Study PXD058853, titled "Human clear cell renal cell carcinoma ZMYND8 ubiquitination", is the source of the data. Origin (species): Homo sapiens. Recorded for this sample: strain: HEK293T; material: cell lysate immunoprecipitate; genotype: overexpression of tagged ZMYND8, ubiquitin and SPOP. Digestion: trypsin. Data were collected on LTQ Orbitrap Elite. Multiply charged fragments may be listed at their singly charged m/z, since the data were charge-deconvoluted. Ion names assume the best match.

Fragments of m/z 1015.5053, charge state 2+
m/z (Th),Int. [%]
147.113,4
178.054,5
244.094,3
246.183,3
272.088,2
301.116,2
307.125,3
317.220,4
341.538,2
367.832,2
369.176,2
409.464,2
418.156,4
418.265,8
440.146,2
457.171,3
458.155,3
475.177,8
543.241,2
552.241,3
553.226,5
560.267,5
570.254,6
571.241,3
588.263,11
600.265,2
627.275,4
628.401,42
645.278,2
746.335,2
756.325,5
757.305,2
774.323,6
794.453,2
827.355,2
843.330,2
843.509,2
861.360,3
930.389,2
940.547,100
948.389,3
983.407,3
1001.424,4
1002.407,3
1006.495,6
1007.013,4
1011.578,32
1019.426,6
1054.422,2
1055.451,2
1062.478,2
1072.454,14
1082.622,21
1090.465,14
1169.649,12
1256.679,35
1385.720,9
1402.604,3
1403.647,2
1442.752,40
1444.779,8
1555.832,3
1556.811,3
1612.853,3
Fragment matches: 147.113 -> y1 | 246.183 -> y2 | 317.220 -> y3 | 418.265 -> y4 | 628.401 -> y6 | 940.547 -> y9 | 1011.578 -> y10 | 1082.622 -> y11 | 1169.649 -> y12 | 1256.679 -> y13 | 1385.720 -> y14 | 1442.752 -> y15 | 1555.832 -> y16 | 1612.853 -> y17 | 418.156 -> b4 | 475.177 -> b5 | 588.263 -> b6 | 645.278 -> b7 | 774.323 -> b8 | 861.360 -> b9 | 948.389 -> b10 | 1019.426 -> b11 | 1090.465 -> b12 | 1402.604 -> b15 | 272.088 -> b3-18 | 457.171 -> b5-18 | 458.155 -> b5-17 | 570.254 -> b6-18 | 571.241 -> b6-17 | 627.275 -> b7-18 | 756.325 -> b8-18 | 757.305 -> b8-17 | 930.389 -> b10-18 | 1001.424 -> b11-18 | 1002.407 -> b11-17 | 1072.454 -> b12-18 | 560.267 -> a6 | 746.335 -> a8 | 1006.495 -> precursor-18^2+ | 244.094 -> int(DQ) | 301.116 -> int(DQG)
Top hit: SSDQGLGESSAAPSQPITAVK - 0.99
Monoisotopic mass: 2028.9964 Da
Share of listed intensity explained: 88%
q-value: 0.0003
Protein: YLP motif-containing protein 1 (YLPM1, P49750)
Residues: 715-735
Protein's organism: Homo sapiens
Measured neutral mass: 2028.996 Da
Termini: one end was not made by the enzyme